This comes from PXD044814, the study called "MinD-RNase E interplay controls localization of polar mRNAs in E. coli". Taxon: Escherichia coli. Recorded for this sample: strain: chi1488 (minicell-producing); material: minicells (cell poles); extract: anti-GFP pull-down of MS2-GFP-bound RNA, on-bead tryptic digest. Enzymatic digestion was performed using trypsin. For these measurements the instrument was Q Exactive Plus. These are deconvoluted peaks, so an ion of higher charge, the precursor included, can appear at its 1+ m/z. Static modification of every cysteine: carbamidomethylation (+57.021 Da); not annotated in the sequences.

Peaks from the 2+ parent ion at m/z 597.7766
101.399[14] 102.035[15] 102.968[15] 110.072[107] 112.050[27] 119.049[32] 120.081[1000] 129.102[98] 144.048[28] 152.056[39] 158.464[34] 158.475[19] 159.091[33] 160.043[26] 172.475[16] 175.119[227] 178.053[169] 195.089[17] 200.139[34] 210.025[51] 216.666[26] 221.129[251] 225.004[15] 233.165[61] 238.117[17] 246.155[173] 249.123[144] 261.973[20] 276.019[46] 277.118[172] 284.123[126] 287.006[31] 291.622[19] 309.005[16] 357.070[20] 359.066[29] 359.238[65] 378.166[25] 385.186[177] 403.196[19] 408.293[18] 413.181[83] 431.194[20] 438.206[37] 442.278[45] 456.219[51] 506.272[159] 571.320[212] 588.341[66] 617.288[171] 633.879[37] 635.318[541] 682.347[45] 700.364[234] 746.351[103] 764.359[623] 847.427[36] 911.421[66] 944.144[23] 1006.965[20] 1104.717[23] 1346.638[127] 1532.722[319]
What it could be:
1. (-17.03)-QATFEEM(+15.99)IAR (very high)
Modified residues: cyclisation to pyroglutamate on the N-terminus and oxidation on M7; Mass error: -0.0 ppm; Intensity explained: 67%; Bond coverage: 7 of 9; From protein: Large ribosomal subunit protein uL13 (rplM, P0AA12); Protein's organism: Escherichia coli; Precursor neutral mass: 1193.539 Da
Assigned peaks: {"120.081": "immonium F", "175.119": "y1", "221.129": "internal TF-CO", "246.155": "y2", "249.123": "internal TF", "277.118": "internal FE", "284.123": "b3", "359.238": "y3", "378.166": "internal TFE", "403.196": "a4", "413.181": "b4-H2O", "431.194": "b4", "442.278": "y4-CH4SO", "456.219": "y7++", "506.272": "y4", "571.320": "y5-CH4SO", "635.318": "y5", "700.364": "y6-CH4SO", "746.351": "y6-H2O", "764.359": "y6", "847.427": "y7-CH4SO", "911.421": "y7"}